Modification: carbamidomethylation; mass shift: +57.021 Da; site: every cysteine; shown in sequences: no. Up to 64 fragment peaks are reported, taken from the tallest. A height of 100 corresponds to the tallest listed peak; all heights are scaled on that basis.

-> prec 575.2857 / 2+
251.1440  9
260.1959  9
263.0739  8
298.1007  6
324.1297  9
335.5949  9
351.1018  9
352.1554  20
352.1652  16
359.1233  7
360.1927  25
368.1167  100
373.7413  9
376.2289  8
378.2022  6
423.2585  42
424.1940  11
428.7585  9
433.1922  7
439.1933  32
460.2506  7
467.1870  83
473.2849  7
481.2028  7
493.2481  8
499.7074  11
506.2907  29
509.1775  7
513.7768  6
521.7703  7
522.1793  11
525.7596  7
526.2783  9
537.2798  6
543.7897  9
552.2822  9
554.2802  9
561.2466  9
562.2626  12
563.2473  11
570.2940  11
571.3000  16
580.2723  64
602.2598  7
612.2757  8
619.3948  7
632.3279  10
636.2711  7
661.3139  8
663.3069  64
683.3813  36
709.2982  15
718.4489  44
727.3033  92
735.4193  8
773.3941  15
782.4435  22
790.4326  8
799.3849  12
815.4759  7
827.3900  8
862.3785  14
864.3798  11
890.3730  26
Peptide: DDHVIM(ox)YLK, probability 0.99
Calculated monoisotopic mass: 1148.5536 Da
Mass error: +2.8 ppm
Intensity explained: 62%
Bonds covered: 6 of 8
Observed mass: 1148.557 Da
Order not fixed by the main ion series: L8-K9
Fragment matches:
368.1167 b3
727.3033 b6
467.1870 b4
580.2723 b5
663.3069 b6-CH4SO
718.4489 y6-CH4SO
423.2585 y3
683.3813 y5
439.1933 a4
890.3730 b7
360.1927 internal VIM(ox)
782.4435 y6
709.2982 b6-H2O
862.3785 a7
562.2626 b5-H2O
570.2940 y4
552.2822 y4-H2O
260.1959 y2
460.2506 y7++

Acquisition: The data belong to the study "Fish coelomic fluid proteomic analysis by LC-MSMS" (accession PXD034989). Protein cleavage by trypsin. MS instrument: timsTOF Pro.